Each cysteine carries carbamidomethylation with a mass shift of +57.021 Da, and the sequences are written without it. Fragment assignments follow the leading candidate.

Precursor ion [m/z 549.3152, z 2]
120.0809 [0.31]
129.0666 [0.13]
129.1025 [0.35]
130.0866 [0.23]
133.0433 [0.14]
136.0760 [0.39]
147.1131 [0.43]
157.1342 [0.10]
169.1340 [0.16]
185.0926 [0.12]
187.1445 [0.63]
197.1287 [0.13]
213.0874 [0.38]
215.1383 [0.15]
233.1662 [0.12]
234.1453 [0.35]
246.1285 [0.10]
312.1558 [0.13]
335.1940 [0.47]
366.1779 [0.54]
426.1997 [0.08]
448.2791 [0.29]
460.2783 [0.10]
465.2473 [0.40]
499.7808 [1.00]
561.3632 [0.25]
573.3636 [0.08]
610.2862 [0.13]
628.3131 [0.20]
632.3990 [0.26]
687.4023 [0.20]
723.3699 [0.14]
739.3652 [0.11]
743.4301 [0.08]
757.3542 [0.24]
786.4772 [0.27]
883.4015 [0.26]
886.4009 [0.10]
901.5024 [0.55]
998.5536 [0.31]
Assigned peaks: 499.7808 -> y9^2 | 901.5024 -> y8 | 147.1131 -> y1 | 129.1025 -> y1-H2O | 998.5536 -> y9 | 786.4772 -> y7 | 130.0866 -> y1-NH3 | 687.4023 -> y6 | 169.1340 -> a2 | 197.1287 -> b2 | 312.1558 -> b3 | 460.2783 -> y4 | 426.1997 -> internal PDVN | 573.3636 -> y5
Potential peptides:
1. VPDVNIEAIK 99%
Mods: none
Precursor mass error: +2.8 ppm
Matched intensity: 39%
Backbone bonds with an ion: 7 of 9
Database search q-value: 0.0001
Neutral mass: 1096.616 Da
Probable co-eluting peptide: DLHVYEEQALITSK (3+, m/z 549.29): 234.1453 -> y2 | 335.1940 -> y3 | 366.1779 -> b3 | 448.2791 -> y4 | 465.2473 -> b4 | 561.3632 -> y5 | 628.3131 -> b5 | 632.3990 -> y6 | 757.3542 -> b6 | 886.4009 -> b7

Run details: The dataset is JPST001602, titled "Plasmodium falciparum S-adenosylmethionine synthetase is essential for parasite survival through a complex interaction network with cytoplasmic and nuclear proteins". The sample: organism: Plasmodium falciparum; strain: NF54; extract: streptavidin pull-down of biotinylated proteins; method: nanoLC-MS/MS Orbitrap Exploris 480 DDA positive mode. Digestion was done with trypsin. Fragmented by HCD.